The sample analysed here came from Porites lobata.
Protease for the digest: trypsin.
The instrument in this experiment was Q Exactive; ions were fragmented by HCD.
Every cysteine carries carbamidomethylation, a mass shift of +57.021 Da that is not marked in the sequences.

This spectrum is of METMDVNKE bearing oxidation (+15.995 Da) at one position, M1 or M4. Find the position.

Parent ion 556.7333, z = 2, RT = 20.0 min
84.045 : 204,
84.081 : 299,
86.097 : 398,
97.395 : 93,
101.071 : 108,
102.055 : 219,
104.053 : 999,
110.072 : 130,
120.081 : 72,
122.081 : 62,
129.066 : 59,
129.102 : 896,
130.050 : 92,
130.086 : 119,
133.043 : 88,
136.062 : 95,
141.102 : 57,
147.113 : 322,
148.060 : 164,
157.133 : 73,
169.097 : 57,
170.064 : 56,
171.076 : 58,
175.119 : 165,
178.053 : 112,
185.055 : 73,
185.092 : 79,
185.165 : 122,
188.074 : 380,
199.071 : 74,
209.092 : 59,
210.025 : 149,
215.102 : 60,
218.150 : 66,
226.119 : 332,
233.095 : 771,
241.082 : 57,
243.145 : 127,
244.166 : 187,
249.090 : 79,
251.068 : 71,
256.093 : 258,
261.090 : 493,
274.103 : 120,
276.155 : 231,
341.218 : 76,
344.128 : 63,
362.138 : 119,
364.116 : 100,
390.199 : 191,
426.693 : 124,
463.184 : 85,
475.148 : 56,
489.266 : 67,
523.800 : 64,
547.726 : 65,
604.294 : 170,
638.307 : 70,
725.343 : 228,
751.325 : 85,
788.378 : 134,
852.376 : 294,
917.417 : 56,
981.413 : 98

Modification at M4 explains b2 at 261.090, y7²⁺ at 426.693 and y7 at 852.376; modification at M1 does not. M4 bears the modification, and the peptide is METM(ox)DVNKE.

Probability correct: 0.99
Peak assignments: 84.045 immonium E-H2O | 84.081 immonium K-NH3 | 102.055 immonium E | 104.053 immonium M | 130.050 y1-H2O | 148.060 y1 | 233.095 a2 | 261.090 b2 | 276.155 y2 | 344.128 b3-H2O | 362.138 b3 | 364.116 internal TM(ox)D | 390.199 y3 | 426.693 y7²⁺ | 463.184 internal TM(ox)DV | 489.266 y4 | 547.726 prec-H2O²⁺ | 604.294 y5 | 751.325 y6 | 788.378 y7-CH4SO | 852.376 y7 | 917.417 y8-CH4SO | 981.413 y8